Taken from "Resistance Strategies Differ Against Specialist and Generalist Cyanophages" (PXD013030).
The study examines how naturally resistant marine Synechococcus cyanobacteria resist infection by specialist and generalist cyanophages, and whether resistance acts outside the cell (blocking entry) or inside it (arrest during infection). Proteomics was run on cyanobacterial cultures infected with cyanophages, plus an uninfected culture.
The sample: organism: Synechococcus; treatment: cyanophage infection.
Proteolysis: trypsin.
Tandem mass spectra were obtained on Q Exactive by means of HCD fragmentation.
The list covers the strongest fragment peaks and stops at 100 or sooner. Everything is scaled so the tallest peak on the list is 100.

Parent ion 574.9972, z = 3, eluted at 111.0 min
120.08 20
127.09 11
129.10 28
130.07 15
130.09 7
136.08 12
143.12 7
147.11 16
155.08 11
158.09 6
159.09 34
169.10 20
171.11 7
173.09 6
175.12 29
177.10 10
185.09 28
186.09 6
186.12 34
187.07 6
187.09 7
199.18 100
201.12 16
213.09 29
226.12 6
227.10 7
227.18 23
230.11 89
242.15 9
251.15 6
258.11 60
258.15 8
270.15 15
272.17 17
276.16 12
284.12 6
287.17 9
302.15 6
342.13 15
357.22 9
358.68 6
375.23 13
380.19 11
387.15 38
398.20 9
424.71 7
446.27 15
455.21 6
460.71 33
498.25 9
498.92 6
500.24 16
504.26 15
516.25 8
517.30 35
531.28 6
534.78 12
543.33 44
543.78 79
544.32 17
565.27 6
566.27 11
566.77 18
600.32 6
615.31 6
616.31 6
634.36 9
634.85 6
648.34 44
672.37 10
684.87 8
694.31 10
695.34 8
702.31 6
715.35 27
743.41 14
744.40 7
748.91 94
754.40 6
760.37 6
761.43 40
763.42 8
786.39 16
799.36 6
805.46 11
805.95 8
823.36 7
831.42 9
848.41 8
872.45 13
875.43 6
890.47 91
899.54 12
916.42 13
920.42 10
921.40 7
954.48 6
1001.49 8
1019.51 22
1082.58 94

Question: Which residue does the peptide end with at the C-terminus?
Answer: R, arginine.

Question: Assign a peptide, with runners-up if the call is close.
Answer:
1. LIGATK[Carbamidomethyl]PLEAEPGTIR	90%

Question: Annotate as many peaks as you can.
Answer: 158.09 = y1-NH3 | 175.12 = y1 | 186.12 = y3-H2O²⁺ | 199.18 = a2 | 227.18 = b2 | 230.11 = GAT internal | 242.15 = IGA internal | 272.17 = y5²⁺ | 284.12 = EPG internal | 517.30 = b10-H2O²⁺ | 543.33 = y5 | 634.36 = y11²⁺ | 672.37 = y6 | 684.87 = y12²⁺ | 743.41 = y7 | 748.91 = y14²⁺ | 805.46 = y15²⁺ | 872.45 = y8 | 1082.58 = y10

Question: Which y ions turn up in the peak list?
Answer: y1, y5, y6, y7, y8, y10, y11, y12, y14 and y15.